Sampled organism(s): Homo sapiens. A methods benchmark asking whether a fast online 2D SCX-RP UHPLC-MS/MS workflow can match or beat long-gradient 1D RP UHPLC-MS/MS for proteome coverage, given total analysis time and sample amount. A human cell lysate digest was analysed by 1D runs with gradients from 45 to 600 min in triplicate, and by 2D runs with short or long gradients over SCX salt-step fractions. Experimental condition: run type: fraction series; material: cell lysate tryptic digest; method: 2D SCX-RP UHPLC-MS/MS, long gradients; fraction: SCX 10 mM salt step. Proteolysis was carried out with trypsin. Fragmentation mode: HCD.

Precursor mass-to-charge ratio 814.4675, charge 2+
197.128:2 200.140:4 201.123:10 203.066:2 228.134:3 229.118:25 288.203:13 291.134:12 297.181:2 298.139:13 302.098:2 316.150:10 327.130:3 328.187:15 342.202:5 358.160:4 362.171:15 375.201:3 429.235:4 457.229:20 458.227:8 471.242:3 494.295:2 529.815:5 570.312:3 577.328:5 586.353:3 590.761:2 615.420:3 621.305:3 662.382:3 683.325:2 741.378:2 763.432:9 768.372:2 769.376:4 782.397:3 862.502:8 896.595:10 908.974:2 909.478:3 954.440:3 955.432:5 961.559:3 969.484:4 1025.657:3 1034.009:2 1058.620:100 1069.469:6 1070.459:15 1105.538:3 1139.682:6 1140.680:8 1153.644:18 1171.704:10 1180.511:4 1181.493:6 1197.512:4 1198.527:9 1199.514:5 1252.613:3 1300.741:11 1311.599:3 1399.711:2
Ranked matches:
1) DLVQ[+0.9840]LPVVTSSTIVR | 0.99
PTMs: deamidation on Q4
Formula: C72H126N18O24
Theoretical neutral mass: 1626.9192 Da
From protein: Protein transport protein Sec24A (SEC24A, O95486)
Location: 416-430
Protein's organism: Homo sapiens
Measured neutral mass: 1626.920 Da
Residues whose order the peaks leave open: D1-L2, S10-R15
Interpreted peaks: 197.128 [internal-PV], 201.123 [a2], 229.118 [b2], 328.187 [b3], 342.202 [internal-LVQ[+0.9840]], 429.235 [a4], 457.229 [b4], 529.815 [y10++], 570.312 [b5], 586.353 [y11++], 662.382 [y6], 763.432 [y7], 862.502 [y8], 961.559 [y9], 1058.620 [y10], 1171.704 [y11], 1300.741 [y12]